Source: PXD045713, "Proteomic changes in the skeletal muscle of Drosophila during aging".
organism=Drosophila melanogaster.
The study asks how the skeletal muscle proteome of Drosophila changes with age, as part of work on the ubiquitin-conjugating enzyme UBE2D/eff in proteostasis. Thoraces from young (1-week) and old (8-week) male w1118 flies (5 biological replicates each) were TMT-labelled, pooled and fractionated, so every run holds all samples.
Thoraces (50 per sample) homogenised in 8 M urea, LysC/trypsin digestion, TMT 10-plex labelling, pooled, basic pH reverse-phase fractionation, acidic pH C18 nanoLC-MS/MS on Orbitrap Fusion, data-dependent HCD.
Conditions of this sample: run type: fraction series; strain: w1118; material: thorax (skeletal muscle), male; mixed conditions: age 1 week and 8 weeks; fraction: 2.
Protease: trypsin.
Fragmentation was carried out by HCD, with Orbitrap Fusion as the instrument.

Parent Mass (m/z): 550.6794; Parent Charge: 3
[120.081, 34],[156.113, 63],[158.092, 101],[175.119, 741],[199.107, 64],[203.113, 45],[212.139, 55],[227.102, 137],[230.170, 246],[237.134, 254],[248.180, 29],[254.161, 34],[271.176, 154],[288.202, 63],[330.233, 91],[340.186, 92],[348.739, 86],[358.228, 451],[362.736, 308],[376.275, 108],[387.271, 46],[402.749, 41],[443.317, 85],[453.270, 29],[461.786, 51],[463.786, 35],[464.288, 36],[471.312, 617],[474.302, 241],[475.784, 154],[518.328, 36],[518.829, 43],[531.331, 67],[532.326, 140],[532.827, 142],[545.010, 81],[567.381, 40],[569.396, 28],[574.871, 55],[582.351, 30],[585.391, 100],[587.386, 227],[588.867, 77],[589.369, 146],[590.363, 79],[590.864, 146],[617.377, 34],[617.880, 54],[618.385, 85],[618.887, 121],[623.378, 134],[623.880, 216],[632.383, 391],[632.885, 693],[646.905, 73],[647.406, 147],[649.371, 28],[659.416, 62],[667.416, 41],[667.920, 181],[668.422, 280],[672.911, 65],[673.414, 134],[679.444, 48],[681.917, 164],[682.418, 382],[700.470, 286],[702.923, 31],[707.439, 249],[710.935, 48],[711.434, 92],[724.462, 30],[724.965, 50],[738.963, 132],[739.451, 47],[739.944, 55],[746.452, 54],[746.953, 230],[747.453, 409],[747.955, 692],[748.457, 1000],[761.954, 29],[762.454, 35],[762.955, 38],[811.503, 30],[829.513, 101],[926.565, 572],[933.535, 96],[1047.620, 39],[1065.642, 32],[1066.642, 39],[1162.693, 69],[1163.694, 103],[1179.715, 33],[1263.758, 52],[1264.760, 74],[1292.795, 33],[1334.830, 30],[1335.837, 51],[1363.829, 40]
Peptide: [TMT6plex]-QLPRPELISVIR
Match probability: 99%
Mods: a TMT 6/10/11-plex tag on the N-terminus | Chemical formula: C72[13C]4H133N20[15N]O19 | Calculated mass: 1649.0191 Da | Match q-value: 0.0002 | Source protein: Small ribosomal subunit protein bS6m (mRpS6, Q9VZD5) | Species: Drosophila melanogaster | Residues the ladder does not order: P3-R4
Fragment ions: y1-NH3 158.092 | y1 175.119 | int PE-CO 199.107 | int PE 227.102 | intact tag 230.170 | int PR 254.161 | y2-NH3 271.176 | y2 288.202 | a1 330.233 | int PEL 340.186 | b1 358.228 | b4^2+ 362.736 | y3 387.271 | b5-NH3^2+ 402.749 | a2 443.317 | int PELI 453.270 | y8^2+ 463.786 | y8^2+ 13C 464.288 | b2 471.312 | y4 474.302 | b6^2+ 475.784 | b7^2+ 532.326 | y9-H2O^2+ 532.827 | y5 587.386 | b8^2+ 588.867 | y10^2+ 590.363 | b9-H2O^2+ 623.378 | b9^2+ 632.383 | y11^2+ 646.905 | b10-H2O^2+ 672.911 | b10^2+ 681.917 | y6 700.470 | b4-NH3 707.439 | b4 724.462 | y7-H2O 811.503 | y7 829.513 | y8 926.565 | b6-NH3 933.535 | y9-NH3 1065.642 | y9-NH3 13C 1066.642 | y10-NH3 1162.693 | y10 1179.715 | b9 1263.758 | b9 13C 1264.760 | y11 1292.795